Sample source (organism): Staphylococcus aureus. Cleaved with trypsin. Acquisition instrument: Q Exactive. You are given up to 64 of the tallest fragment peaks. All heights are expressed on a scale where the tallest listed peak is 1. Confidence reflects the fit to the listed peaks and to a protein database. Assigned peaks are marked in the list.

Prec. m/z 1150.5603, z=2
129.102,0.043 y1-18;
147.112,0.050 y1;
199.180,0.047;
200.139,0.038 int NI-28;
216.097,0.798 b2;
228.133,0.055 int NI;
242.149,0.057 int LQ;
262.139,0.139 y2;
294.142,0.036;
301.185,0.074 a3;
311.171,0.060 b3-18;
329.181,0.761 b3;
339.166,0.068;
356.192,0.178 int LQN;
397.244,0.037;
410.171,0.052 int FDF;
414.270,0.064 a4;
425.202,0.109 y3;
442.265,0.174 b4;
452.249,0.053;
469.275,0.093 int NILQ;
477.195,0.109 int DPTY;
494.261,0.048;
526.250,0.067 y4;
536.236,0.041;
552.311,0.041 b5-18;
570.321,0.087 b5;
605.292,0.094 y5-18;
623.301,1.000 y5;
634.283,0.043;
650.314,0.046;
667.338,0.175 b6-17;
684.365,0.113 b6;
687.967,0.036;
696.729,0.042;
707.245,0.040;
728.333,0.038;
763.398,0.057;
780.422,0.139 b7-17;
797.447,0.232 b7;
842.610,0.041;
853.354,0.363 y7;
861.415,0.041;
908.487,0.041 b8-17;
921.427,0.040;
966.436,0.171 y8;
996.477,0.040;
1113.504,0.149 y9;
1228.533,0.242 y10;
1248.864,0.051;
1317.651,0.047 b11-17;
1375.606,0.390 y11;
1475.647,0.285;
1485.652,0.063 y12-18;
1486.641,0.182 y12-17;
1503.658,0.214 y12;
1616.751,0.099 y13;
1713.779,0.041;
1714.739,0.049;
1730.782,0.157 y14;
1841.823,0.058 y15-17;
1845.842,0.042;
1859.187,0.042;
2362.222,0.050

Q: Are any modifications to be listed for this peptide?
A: No, there is none to report.

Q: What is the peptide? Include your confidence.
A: TNILQNLQFDFIDDPTYDK
Match confidence: near certain

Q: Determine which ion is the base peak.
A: m/z 623.301 = y5; the last 5 residues (PTYDK), charge 1+.

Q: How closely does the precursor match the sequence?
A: The expected m/z is 1150.5577, making the error +2.3 ppm.

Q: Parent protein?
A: Uncharacterized leukocidin-like protein 2 (SAV2005, Q931I5), residues 85 to 103.

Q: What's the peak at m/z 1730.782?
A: The peak at m/z 1730.782 is the ion y14, which here means the last 14 residues (NLQFDFIDDPTYDK), charge 1+.